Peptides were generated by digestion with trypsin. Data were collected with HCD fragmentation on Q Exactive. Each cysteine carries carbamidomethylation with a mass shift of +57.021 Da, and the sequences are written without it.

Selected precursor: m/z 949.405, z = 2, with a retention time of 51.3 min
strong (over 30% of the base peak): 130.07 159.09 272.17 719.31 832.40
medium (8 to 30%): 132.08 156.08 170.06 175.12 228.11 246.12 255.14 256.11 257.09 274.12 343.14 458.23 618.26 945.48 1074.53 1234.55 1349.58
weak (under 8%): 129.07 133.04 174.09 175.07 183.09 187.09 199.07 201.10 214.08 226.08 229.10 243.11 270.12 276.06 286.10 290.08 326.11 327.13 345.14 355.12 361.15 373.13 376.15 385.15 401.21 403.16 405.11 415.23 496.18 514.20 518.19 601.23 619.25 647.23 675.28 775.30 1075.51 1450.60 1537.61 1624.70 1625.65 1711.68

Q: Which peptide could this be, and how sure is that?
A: WSSSTDCELITCGEPR, probability 99%

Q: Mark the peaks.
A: 133.04 (C(cam) immonium), 159.09 (W immonium), 175.07 (internal SS), 175.12 (y1), 246.12 (a2), 255.14 (y2-NH3), 256.11 (b2-H2O), 272.17 (y2), 274.12 (b2), 276.06 (internal DC), 290.08 (internal CE), 343.14 (b3-H2O), 361.15 (b3), 401.21 (y3), 403.16 (internal CEL), 405.11 (internal DCE), 458.23 (y4), 518.19 (internal DCEL), 618.26 (y5), 719.31 (y6), 832.40 (y7), 945.48 (y8), 1074.53 (y9), 1234.55 (y10), 1349.58 (y11), 1624.70 (y14)

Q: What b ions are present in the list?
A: b2 and b3.